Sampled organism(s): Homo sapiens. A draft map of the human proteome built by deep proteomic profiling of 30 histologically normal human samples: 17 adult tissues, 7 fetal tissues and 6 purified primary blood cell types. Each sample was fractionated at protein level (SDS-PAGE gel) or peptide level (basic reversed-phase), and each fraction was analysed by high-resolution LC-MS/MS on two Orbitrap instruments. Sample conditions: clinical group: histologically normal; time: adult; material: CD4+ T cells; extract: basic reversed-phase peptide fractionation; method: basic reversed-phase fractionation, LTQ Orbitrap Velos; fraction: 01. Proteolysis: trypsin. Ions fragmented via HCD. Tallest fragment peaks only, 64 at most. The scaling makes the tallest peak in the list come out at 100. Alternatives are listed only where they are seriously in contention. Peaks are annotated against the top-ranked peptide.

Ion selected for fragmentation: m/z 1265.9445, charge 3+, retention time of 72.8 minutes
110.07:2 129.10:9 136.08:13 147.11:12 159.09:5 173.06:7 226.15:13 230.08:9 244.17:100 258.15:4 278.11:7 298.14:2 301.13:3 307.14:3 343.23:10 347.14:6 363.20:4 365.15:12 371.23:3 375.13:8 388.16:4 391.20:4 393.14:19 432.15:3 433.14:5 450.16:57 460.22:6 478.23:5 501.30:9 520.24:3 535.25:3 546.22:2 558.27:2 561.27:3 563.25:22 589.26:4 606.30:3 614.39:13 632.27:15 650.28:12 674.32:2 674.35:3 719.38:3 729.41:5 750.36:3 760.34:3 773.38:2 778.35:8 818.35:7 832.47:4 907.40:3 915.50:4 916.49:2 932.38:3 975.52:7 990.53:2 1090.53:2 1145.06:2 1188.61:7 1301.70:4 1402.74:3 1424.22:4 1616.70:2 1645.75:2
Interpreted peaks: y1 +K = 147.11; y2 +P = 244.17; y3 +V = 343.23; y5 +SA = 501.30; y6 +I = 614.39; y7 +D = 729.41; y8 +W = 915.50; y10 +C[Carbamidomethyl]L = 1188.61; y11 +I = 1301.70; y12 +T = 1402.74; b1 +[Carbamyl]-E = 173.06; b2 +G = 230.08; b3 +Y = 393.14; b4 +G = 450.16; b5 +L = 563.25; b6 +S = 650.28; b14^2 = 778.35; y1-18 = 129.10; y2-18 = 226.15; b3-18 = 375.13; b4-18 = 432.15; b6-18 = 632.27; b7-18 = 818.35; b8-18 = 932.38; a3 = 365.15; a5 = 535.25; int(GLS) = 258.15; int(GYG) = 278.11; int(WN) = 301.13; int(ISAV) = 371.23; int(SWN) = 388.16; int(GYGL) = 391.20; int(PNLSGH) = 606.30; imm. H = 110.07; imm. Y = 136.08; imm. W = 159.09
Proposed peptides:
1. [Carbamyl]-EGYGLSWNPNLSGHLLSASDDHTIC[Carbamidomethyl]LWDISAVPK (99%)
Mods: carbamylation on the N-terminus and carbamidomethylation on C25
Molecular formula: C168H251N45O54S
Calculated mass: 3794.7999 Da
Precursor error: +3.1 ppm
Explained intensity: 82%
Bond coverage: 17 of 33
Organism: Homo sapiens
Measured neutral mass: 3794.812 Da